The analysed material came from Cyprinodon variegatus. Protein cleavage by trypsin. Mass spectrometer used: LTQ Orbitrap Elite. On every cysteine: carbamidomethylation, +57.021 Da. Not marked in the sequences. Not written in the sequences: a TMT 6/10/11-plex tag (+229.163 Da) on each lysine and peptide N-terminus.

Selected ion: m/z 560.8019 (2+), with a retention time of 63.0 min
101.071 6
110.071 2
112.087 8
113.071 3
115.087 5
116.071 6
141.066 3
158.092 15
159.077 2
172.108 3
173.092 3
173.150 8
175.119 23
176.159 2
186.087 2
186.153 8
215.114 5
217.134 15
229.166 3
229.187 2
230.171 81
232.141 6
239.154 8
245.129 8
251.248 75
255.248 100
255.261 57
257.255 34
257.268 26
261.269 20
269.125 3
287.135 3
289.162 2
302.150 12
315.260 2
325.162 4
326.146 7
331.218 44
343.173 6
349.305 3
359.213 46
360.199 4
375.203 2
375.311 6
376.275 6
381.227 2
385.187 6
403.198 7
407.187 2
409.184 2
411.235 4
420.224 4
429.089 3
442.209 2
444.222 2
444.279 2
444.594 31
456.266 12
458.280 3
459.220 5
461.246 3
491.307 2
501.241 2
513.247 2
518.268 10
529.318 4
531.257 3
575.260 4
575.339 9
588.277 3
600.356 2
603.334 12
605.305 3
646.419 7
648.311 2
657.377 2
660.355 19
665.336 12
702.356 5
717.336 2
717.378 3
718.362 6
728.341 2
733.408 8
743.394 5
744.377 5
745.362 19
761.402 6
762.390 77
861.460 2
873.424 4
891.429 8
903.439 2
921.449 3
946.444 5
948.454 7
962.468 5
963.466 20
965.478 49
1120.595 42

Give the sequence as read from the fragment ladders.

A neutral mass of 1119.589 Da follows from the precursor at m/z 560.8019 with charge 2+.

y series read C-terminus first; origin at water plus a proton (19.018):
y1 175.119: +156.101 = R
y2 232.141: +57.022 = G
y3 360.199: +128.058 = Q
y4 461.246: +101.047 = T
y5 518.268: +57.022 = G
y6 665.336: +147.068 = F
y7 762.390: +97.054 = P
Gap between the last y ion and the whole peptide (MH+): 358.21 = E with the terminal +229.16

b ladder (N-terminus first), start = proton (1.007):
b1 359.213: +358.206 = E with the terminal +229.16
b2 456.266: +97.053 = P
b3 603.334: +147.068 = F
b4 660.355: +57.021 = G
b5 761.402: +101.047 = T
Between the last b ion and the whole peptide (MH+ - H2O): 341.18 = a gap that this step does not resolve

The match is the peptide EPFGTQGR. Its calculated mass is 1119.588 Da.

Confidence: very strong, 99%
Marked peaks:
101.07	imm(Q)
112.09	imm(R-NH3)
158.09	y1-NH3
175.12	y1
215.11	y2-NH3
230.17	cleaved tag
232.14	y2
269.13	internal-GTQ-H2O
287.14	internal-GTQ
302.15	internal-PFG
331.22	a1
343.17	y3-NH3
359.21	b1
360.20	y3
403.20	internal-PFGT
444.22	y4-NH3
456.27	b2
461.25	y4
501.24	y5-NH3
518.27	y5
531.26	internal-PFGTQ
575.34	a3
588.28	internal-PFGTQG
603.33	b3
648.31	y6-NH3
660.36	b4
665.34	y6
733.41	a5
743.39	b5-H2O
744.38	y7-H2O
745.36	y7-NH3
761.40	b5
762.39	y7
1120.60	precursor